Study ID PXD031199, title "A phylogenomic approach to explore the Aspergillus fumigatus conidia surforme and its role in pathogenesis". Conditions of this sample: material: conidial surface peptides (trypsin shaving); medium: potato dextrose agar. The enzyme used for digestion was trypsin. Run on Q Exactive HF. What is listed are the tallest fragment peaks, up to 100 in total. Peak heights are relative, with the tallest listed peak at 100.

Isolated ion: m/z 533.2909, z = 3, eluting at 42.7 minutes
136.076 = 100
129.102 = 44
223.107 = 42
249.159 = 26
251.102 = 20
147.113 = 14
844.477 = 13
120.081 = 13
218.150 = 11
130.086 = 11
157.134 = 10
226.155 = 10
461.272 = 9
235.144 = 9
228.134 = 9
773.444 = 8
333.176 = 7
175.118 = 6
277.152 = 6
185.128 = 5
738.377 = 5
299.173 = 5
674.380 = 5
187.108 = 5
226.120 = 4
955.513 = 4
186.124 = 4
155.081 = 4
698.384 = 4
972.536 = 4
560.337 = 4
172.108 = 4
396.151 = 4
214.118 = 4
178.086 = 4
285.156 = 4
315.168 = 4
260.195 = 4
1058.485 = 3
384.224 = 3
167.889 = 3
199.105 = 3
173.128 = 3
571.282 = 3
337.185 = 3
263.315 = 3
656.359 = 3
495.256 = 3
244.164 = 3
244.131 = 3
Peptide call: LYSYVQAVNVKDAK
Est. probability: 0.99
Chemical formula: C73H116N18O22
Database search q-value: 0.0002
Residues the ladder does not order: L1-Y2, S3-V5
Assigned peaks: 129.10 (y1-H2O), 130.09 (y1-NH3), 136.08 (imm. Y), 147.11 (y1), 186.12 (int VN-CO), 214.12 (int VN), 218.15 (y2), 223.11 (int YS-CO), 228.13 (int VQ), 249.16 (a2), 251.10 (int YS), 277.15 (b2), 285.16 (int AVN), 315.17 (y3-H2O), 333.18 (y3), 384.22 (int AVNV), 461.27 (y4), 560.34 (y5), 674.38 (y6), 773.44 (y7), 844.48 (y8), 955.51 (y9-NH3), 972.54 (y9)